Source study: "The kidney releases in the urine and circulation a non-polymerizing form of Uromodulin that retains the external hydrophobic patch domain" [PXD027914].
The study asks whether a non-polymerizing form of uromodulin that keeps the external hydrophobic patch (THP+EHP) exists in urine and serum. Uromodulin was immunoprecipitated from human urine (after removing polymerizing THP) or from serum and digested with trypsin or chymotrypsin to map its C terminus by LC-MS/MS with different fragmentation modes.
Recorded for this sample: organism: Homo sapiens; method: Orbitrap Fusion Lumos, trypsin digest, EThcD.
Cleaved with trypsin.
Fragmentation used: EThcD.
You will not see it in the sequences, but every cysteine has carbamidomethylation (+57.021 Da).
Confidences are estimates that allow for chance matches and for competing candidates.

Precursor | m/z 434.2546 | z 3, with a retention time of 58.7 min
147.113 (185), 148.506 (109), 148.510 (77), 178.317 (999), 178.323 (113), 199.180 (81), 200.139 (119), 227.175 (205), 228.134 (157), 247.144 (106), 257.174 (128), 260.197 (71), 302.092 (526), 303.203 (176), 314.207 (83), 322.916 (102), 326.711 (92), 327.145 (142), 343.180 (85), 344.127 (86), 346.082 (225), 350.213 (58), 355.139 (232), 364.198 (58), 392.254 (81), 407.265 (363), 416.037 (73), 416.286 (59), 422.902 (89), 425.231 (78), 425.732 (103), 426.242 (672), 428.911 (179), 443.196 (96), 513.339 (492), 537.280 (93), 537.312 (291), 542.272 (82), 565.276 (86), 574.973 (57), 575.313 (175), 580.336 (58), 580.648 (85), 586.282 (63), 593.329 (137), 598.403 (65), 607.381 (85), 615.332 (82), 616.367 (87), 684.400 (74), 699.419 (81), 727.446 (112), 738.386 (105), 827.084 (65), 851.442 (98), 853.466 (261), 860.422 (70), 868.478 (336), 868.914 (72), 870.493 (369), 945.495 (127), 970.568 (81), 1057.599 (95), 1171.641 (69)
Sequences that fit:
1. NLSDKELQLIK: 0.90
Modifications: none | Chemical formula: C57H101N15O19 | Calculated monoisotopic mass: 1299.7398 Da | Share of listed intensity explained: 15% | Precursor neutral mass: 1299.742 Da
Assigned peaks:
mz,ion
147.113,y1
260.197,y2
537.312,y9++
598.403,z5
727.446,z6
970.568,z8
1057.599,z9
228.134,b2
575.313,c5
945.495,c8
200.139,a2